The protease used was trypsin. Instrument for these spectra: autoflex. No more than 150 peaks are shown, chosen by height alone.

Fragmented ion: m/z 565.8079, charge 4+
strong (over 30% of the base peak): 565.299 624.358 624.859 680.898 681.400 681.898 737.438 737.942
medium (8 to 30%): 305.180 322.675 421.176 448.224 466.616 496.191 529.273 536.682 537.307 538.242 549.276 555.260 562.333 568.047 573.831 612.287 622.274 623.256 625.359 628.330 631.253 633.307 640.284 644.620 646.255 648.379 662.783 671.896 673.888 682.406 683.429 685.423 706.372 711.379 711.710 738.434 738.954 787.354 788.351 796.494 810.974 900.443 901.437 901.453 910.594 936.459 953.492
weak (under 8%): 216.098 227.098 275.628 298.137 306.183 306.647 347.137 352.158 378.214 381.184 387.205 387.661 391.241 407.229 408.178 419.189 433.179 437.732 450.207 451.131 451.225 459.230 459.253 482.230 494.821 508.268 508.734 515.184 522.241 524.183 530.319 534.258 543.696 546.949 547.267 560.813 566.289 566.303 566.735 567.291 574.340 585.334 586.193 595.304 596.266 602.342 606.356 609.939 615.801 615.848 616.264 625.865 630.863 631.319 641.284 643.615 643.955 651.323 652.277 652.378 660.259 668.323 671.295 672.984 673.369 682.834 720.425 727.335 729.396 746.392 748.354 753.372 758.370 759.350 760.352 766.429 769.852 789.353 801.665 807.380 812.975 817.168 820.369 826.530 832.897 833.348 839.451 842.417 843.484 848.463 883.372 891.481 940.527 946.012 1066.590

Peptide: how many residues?
It contains 19 residues.

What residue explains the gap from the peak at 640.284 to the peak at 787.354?
The gap equals 147.070 and corresponds to phenylalanine (F), which has a residue mass of 147.068.

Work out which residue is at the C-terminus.
K, lysine.

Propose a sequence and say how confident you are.
KHDVC[Carbamidomethyl]FLITVRPTKPYGTK
Assignment confidence: 0.99
Alternatives: none

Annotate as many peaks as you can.
305.180 y3, 891.481 y8, 573.831 y10^2, 624.358 y11^2, 680.898 y12^2, 737.438 y13^2, 810.974 y14^2, 940.527 y16^2, 711.379 y18^3, 381.184 b3, 640.284 b5, 787.354 b6, 900.443 b7, 848.463 b14^2, 437.732 y8-NH3^2, 615.848 y11-NH3^2, 671.896 y12-H2O^2, 622.274 b5-H2O, 623.256 b5-NH3, 549.276 b9-NH3^2, 839.451 b14-H2O^2, 612.287 a5, 352.158 int HDV, 419.189 int PYGT, 306.183 y3 isotope, 624.859 y11^2 isotope, 625.359 y11^2 2nd isotope, 625.865 y11^2 3rd isotope, 641.284 b5 isotope, 681.400 y12^2 isotope, 681.898 y12^2 2nd isotope, 711.710 y18^3 isotope, 737.942 y13^2 isotope, 901.453 b7 isotope

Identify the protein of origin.
RNA helicase aquarius (AQR, O60306), residues 558 to 576.

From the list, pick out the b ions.
b3, b5, b6, b7 and b14.